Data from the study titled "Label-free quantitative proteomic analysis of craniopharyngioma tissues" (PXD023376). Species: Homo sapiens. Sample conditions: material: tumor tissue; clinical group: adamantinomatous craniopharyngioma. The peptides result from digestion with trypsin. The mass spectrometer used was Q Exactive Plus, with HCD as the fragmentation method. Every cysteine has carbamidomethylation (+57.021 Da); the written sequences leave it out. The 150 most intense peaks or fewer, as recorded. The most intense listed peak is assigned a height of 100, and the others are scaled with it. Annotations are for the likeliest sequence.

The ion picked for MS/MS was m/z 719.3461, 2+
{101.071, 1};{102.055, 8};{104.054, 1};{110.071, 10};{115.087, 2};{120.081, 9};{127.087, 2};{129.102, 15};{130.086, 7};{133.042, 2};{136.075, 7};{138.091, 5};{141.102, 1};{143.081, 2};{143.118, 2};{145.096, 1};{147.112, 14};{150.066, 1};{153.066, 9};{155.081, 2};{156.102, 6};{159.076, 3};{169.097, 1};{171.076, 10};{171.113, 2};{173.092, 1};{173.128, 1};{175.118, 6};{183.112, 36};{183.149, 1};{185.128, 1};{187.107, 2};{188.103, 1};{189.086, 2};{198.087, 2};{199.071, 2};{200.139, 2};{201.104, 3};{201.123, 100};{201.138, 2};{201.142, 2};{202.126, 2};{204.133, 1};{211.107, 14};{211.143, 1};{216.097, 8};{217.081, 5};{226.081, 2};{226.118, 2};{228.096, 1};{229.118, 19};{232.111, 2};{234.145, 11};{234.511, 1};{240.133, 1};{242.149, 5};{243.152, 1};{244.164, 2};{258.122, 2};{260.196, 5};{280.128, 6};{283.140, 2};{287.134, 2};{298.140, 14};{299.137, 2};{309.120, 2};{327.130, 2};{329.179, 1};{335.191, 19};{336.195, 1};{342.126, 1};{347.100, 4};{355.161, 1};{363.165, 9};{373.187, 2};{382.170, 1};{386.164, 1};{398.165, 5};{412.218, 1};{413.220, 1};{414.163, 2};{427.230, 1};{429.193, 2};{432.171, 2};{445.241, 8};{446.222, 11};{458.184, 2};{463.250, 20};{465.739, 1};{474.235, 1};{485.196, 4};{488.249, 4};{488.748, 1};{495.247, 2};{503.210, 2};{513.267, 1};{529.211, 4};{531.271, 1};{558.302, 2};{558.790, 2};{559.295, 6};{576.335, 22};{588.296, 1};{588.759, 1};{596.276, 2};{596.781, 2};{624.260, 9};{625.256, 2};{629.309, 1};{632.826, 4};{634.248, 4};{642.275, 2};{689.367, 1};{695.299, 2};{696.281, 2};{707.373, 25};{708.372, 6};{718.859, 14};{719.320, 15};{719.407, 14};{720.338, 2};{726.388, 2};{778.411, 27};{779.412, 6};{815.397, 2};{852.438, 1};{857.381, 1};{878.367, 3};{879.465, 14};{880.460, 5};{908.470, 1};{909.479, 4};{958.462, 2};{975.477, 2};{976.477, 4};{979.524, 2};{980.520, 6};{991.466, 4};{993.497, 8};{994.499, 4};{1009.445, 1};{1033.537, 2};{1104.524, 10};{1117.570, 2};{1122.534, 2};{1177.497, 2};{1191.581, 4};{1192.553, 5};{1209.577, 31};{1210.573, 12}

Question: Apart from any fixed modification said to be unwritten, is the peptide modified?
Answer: No modifications to list.

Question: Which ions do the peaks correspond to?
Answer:
Q immonium 101.071
a1 102.055
M immonium 104.054
y1-H2O 129.102
y1-NH3 130.086
internal VA-CO 143.118
y1 147.112
internal AS 159.076
internal TS-H2O 171.076
internal VA 171.113
internal NT-CO 188.103
internal TS 189.086
internal NT-H2O 198.087
a2 201.123
a2 isotope 202.126
b2-H2O 211.107
internal NT 216.097
b2 229.118
y2 234.145
internal IQ 242.149
internal IQ isotope 243.152
y3 335.191
y3 isotope 336.195
internal MIQ 373.187
internal SNTE 432.171
y4-H2O 445.241
y4-NH3 446.222
y4 463.250
internal MIQT 474.235
y5 576.335
y11-NH3++ 596.781
y6-H2O 689.367
y6 707.373
y6 isotope 708.372
y11-NH3 1192.553
y11 1209.577
y11 isotope 1210.573

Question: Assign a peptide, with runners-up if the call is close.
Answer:
1. EVASNTEMIQTSK, probability 98%

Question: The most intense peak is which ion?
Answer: m/z 201.123 is identified as a2, representing the first 2 residues (EV), charge 1+, minus CO.

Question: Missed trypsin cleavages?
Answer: Missed cleavages: none.

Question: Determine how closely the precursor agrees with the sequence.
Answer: The mass error is -2.8 ppm, as the calculated m/z is 719.3481.